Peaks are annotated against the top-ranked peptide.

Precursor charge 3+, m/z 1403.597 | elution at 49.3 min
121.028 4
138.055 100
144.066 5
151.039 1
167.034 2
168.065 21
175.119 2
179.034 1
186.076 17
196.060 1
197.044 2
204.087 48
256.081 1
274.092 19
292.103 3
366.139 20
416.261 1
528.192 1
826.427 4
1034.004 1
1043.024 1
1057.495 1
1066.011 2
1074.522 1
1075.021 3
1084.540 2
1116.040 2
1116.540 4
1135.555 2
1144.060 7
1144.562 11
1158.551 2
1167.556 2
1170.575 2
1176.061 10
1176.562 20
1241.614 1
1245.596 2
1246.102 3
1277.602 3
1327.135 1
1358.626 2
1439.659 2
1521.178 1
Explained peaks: 175.119: y1 +R, 416.261: y3 +QI, 826.427: b5, 1057.495: b7 +C(cam)A, 1170.575: b8 +L, 1241.614: b9 +A, 1074.522: y9-NH3, 138.055: ox HexNAc fragment, 144.066: ox HexNAc fragment, 168.065: ox HexNAc-2H2O, 186.076: ox HexNAc-H2O, 204.087: ox HexNAc, 366.139: ox HexHexNAc, 528.192: ox Hex2HexNAc, 1176.061: Y1(2+), 1277.602: Y2(2+), 1358.626: Y3(2+), 1439.659: Y4(2+), 1176.562: Y1(2+) M+1
Leading candidate: (tmtpro)-GTFTDC(cam)ALANM(ox)TEQIR carrying about 2061 Da of N-glycan of unsettled composition
Match confidence: fairly high, 90%

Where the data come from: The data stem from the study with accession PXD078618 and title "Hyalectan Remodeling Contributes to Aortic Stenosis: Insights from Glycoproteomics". Origin (species): Homo sapiens. Sample conditions: material: aortic valve leaflet; extract: guanidine HCl extract, glycopeptide enriched (HILIC-Z); multiplexed groups: control valve, noncalcified and calcified regions of diseased valve, pooled reference. The protease here was trypsin. Instrument: Orbitrap Ascend (fragmentation by HCD).